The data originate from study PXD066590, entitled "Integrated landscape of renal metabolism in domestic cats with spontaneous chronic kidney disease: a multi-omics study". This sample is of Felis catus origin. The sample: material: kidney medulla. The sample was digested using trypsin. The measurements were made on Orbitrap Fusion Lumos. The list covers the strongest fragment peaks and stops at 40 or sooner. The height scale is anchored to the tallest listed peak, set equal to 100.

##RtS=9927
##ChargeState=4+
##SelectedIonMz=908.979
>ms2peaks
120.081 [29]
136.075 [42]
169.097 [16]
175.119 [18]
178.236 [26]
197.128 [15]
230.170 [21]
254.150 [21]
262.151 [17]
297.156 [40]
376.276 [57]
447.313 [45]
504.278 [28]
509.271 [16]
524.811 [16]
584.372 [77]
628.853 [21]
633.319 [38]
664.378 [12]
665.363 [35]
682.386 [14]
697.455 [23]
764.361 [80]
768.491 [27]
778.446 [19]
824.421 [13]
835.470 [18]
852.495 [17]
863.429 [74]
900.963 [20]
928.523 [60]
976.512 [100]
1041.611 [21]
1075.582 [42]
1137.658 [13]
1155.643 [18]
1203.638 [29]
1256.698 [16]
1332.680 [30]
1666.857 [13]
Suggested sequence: QLGNLGVLGITAPAQYGGSGLGYLEQVLVMEEISR (90%)
PTMs: none | Formula: C161H262N42O51S | Calculated mass: 3631.8920 Da | Bonds covered: 13 of 34 | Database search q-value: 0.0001 | Species: Felis catus | Observed mass: 3631.887 Da
Fragment annotation:
136.075 → Imm-Y
169.097 → AP internal
175.119 → y(1)+
262.151 → y(2)+
297.156 → PAQ internal
504.278 → y(4)+
509.271 → b(5)-NH3+
633.319 → y(5)+
664.378 → b(7)-H2O+
665.363 → b(7)-NH3+
682.386 → b(7)+
764.361 → y(6)+
778.446 → b(8)-NH3+
824.421 → y(14)-H2O++
835.470 → b(9)-NH3+
852.495 → b(9)+
863.429 → y(7)+
976.512 → y(8)+
1075.582 → y(9)+
1137.658 → b(12)+
1203.638 → y(10)+
1332.680 → y(11)+